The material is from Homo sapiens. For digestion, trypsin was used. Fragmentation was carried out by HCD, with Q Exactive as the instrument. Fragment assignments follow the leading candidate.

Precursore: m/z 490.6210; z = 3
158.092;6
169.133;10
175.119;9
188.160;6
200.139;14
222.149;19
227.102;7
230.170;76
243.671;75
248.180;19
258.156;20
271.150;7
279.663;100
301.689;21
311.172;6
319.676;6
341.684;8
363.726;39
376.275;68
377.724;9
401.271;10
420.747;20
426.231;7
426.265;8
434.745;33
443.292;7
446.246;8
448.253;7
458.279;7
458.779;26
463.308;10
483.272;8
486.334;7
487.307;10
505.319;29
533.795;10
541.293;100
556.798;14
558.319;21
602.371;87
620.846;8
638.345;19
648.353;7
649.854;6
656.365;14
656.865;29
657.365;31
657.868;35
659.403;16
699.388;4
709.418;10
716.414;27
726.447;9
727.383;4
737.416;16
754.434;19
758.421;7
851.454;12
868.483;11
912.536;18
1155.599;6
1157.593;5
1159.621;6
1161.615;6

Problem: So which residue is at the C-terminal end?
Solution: Lysine, i.e. K.

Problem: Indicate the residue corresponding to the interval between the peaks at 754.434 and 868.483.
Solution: It works out to 114.049, which fits asparagine (N) (residue mass 114.043).

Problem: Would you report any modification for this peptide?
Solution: Yes. Modification list: a TMT 6/10/11-plex tag on the N-terminus and a TMT 6/10/11-plex tag on K9.

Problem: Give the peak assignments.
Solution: y1 at 376.275 | y2 at 505.319 | y3 at 602.371 | y3++ at 301.689 | y4 at 716.414 | y6 at 912.536 | b2 at 443.292 | b2++ at 222.149 | b3 at 558.319 | b3++ at 279.663 | b5 at 754.434 | b5++ at 377.724 | b6 at 868.483 | b6++ at 434.745 | b7++ at 483.272 | y2-H2O at 487.307 | y4-NH3 at 699.388 | b2-NH3 at 426.265 | b3-NH3 at 541.293 | b3-NH3++ at 271.150 | b4-NH3 at 638.345 | b4-NH3++ at 319.676 | b5-NH3 at 737.416 | b6-NH3 at 851.454 | b6-NH3++ at 426.231 | a5 at 726.447 | int. PE at 227.102 | int. PVN at 311.172 | whole tag at 230.170

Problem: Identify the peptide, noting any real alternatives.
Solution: [+229.1629]-GRDPVNPEK[+229.1629]
Assignment confidence: almost certain
Close rivals: none in contention

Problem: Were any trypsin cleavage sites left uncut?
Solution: The enzyme failed to cut after R2, giving a count of 1.

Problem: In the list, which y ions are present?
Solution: y1, y2, y3, y4 and y6.

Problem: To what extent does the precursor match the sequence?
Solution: The calculated m/z is 490.6207, so the error is +0.5 ppm.